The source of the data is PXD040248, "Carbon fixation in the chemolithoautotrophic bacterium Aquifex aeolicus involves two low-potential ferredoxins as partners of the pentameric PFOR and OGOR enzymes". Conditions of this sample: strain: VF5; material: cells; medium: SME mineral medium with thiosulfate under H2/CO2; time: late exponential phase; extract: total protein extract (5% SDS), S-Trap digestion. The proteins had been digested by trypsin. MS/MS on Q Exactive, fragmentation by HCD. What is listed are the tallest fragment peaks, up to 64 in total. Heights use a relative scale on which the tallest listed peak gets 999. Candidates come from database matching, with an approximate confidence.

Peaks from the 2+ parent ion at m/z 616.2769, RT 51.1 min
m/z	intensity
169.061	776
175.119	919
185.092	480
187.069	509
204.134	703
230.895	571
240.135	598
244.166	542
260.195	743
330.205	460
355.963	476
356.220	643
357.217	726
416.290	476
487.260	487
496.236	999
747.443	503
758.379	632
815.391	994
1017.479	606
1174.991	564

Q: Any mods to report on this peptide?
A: Modifications to report: none.

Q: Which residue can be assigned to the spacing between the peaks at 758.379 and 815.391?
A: The match is glycine (G): gap 57.012, residue mass 57.021.

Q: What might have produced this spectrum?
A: EGETGYVYEGK, probability 99%

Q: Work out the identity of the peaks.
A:
- b(2)-H2O, 169.061
- b(2), 187.069
- y(2), 204.134
- y(4), 496.236
- y(6), 758.379
- y(7), 815.391

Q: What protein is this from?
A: Phosphoenolpyruvate synthase (ppsA, O67899), residues 468 to 478.